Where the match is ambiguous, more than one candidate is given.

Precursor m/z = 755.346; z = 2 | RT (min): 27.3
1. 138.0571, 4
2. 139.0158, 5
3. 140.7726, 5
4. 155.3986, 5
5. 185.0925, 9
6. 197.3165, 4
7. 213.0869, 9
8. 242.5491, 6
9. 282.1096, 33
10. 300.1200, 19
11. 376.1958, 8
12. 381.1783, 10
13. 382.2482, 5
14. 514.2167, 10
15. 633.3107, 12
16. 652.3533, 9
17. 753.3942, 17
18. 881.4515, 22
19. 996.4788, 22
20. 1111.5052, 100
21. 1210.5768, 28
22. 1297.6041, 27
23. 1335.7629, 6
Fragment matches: [(376.1958, "y3"), (753.3942, "y6"), (881.4515, "y7"), (996.4788, "y8"), (1111.5052, "y9"), (1210.5768, "y10"), (1297.6041, "y11"), (213.0869, "b2"), (300.1200, "b3"), (514.2167, "b5"), (282.1096, "b3-H2O"), (381.1783, "b4-H2O"), (185.0925, "a2")]
Possible identities: {"DPSVDDQTYLNSR": "very strong, 99%"}
Theoretical neutral mass: 1508.6743 Da | From protein: Tyrosine-protein phosphatase (iphP1, A0A0D8FT30) | Position in protein: 103-115 | Species: Ferrimicrobium acidiphilum | Observed mass: 1508.677 Da | Order not shown by the fragments: D1-P2, T8-L10, N11-R13

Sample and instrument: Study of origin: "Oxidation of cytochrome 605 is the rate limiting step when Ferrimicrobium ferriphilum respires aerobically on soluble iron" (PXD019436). The biological source of the sample is Ferrimicrobium acidiphilum DSM 19497. Experimental condition: strain: DSM 19497; material: cells. Protease for the digest: trypsin. Fragmentation: HCD; instrument: Orbitrap Fusion.